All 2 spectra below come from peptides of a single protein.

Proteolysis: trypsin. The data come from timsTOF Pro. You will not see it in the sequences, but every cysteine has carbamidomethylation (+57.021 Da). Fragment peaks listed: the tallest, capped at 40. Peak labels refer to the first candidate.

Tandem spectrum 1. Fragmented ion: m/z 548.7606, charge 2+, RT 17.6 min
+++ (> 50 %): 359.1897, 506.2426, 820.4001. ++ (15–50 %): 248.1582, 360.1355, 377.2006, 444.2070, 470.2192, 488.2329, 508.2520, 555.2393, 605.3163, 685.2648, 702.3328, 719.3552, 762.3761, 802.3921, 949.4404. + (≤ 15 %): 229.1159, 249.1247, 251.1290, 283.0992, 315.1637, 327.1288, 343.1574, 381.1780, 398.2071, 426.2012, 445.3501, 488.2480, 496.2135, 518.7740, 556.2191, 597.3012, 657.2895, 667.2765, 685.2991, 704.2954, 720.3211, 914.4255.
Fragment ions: 248.16: y2, 377.20: y3, 506.24: y4, 605.32: y5, 719.36: y6, 820.40: y7, 949.44: y8, 720.32: b6, 359.19: y3-H2O, 488.23: y4-H2O, 702.33: y6-NH3, 802.39: y7-H2O, 249.12: a2, 229.12: VE internal, 315.16: TNV internal, 343.16: NVE internal, 360.14: EET internal, 444.21: ETNV internal
Proposed peptide: FETNVEETK
Conf.: confident

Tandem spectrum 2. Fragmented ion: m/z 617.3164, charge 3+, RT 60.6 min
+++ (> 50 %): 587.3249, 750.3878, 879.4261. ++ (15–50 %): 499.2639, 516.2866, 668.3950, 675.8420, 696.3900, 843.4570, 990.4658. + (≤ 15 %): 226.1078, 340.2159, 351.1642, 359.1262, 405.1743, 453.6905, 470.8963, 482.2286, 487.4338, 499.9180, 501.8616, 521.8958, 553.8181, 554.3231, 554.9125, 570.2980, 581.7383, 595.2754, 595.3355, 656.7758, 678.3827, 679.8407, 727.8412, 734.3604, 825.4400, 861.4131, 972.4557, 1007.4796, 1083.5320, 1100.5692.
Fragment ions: 516.29: y4, 587.32: y5, 750.39: y6, 879.43: y7, 1007.48: y8, 675.84: y11(2+), 696.39: b6, 843.46: b7, 1100.57: b9, 499.26: y4-NH3, 570.30: y5-NH3, 861.41: y7-H2O, 990.47: y8-NH3, 678.38: b6-H2O, 825.44: b7-H2O, 1083.53: b9-NH3, 668.40: a6, 405.17: FQE internal
Proposed peptide: EKLEPVFQEYANLNR
Conf.: confident

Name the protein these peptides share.
Apolipoprotein A-I-like (LOC113049064, A0A6P6K3S7, Carassius auratus).

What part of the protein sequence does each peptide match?
EKLEPVFQEYANLNR (137-151), FETNVEETK (172-180).

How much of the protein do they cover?
Of 262 residues, they cover 24 (9%).